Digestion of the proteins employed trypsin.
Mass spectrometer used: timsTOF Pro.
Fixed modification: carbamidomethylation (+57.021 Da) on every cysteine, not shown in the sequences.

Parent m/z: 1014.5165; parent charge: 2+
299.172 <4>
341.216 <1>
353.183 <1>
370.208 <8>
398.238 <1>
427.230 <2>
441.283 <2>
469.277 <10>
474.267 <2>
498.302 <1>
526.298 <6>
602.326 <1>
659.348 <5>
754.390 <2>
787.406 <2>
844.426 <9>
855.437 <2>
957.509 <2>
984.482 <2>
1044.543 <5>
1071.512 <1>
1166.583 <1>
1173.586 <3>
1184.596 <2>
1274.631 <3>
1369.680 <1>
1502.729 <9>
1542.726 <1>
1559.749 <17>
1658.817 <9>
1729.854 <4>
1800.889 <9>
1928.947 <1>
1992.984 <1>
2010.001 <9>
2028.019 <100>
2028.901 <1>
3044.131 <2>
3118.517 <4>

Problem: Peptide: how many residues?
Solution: It contains 21 residues.

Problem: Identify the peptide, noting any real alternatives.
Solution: VQAAVGPMTESLGQGQGQAAK
How sure: confident, 99%

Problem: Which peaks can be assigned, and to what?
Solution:
- 299.172: b3+
- 353.183: b4-NH3+
- 370.208: b4+
- 441.283: a5+
- 469.277: b5+
- 474.267: y5+
- 498.302: a6+
- 526.298: b6+
- 602.326: y6+
- 659.348: y7+
- 754.390: b8+
- 787.406: y8+
- 844.426: y9+
- 855.437: b9+
- 957.509: y10+
- 984.482: b10+
- 1044.543: y11+
- 1071.512: b11+
- 1166.583: b12-H2O+
- 1173.586: y12+
- 1184.596: b12+
- 1274.631: y13+
- 1369.680: b14+
- 1502.729: y15+
- 1542.726: y16-NH3+
- 1559.749: y16+
- 1658.817: y17+
- 1729.854: y18+
- 1800.889: y19+
- 1928.947: y20+
- 2028.019: precursor+

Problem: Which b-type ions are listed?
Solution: b3, b4, b5, b6, b8, b9, b10, b11, b12 and b14.

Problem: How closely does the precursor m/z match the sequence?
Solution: Referenced to the computed m/z of 1014.5126, the error is +3.9 ppm.

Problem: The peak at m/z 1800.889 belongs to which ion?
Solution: What appears at m/z 1800.889 is y19+, namely the last 19 residues (AAVGPMTESLGQGQGQAAK), charge 1+.

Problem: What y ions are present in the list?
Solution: y5, y6, y7, y8, y9, y10, y11, y12, y13, y15, y16, y17, y18, y19 and y20.